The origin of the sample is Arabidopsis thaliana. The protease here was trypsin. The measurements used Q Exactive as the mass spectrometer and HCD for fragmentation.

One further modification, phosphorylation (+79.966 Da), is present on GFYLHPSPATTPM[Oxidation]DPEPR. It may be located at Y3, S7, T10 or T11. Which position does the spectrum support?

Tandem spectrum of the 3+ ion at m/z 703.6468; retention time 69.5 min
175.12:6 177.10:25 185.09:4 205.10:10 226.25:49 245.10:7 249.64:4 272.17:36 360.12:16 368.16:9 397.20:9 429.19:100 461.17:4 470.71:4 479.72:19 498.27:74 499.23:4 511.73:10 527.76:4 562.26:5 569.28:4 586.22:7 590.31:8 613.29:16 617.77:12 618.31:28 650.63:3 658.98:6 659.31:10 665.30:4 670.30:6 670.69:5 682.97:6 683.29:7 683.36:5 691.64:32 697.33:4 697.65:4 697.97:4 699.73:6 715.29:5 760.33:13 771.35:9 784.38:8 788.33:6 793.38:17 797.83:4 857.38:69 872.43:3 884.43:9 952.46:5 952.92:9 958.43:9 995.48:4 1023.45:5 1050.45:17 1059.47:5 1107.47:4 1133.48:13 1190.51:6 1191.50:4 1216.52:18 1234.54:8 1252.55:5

Position of the modification: S7. Written out: GFYLHPS[Phospho]PATTPM[Oxidation]DPEPR. S7, not T10, is consistent with b9 at 1050.45 and y9 at 1059.47. b3 at 368.16 and b5 at 618.31: consistent with S7, not with Y3. S7, not T11, is consistent with y8++ at 479.72, y8 at 958.43 and b9 at 1050.45.

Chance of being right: 99%
Peak labels: y1 (175.12) | a2 (177.10) | b2 (205.10) | PM[Oxidation] internal (245.10) | y4++ (249.64) | y2 (272.17) | PM[Oxidation]D internal (360.12) | b3 (368.16) | y7-CH4SO++ (397.20) | y7++ (429.19) | TPM[Oxidation]D internal (461.17) | y8-H2O++ (470.71) | y8++ (479.72) | y4 (498.27) | PM[Oxidation]DPE internal (586.22) | a5 (590.31) | y5 (613.29) | b11-H2O++ (617.77) | b5 (618.31) | y13-H3PO4++ (697.33) | prec-NH3+++ (697.97) | y6 (760.33) | b7-H3PO4 (784.38) | y7-CH4SO (793.38) | y7 (857.38) | b9-H3PO4 (952.46) | y16++ (952.92) | y8 (958.43) | y9-CH4SO (995.48) | b9 (1050.45) | y9 (1059.47) | b10-H2O (1133.48) | b11-H2O (1234.54)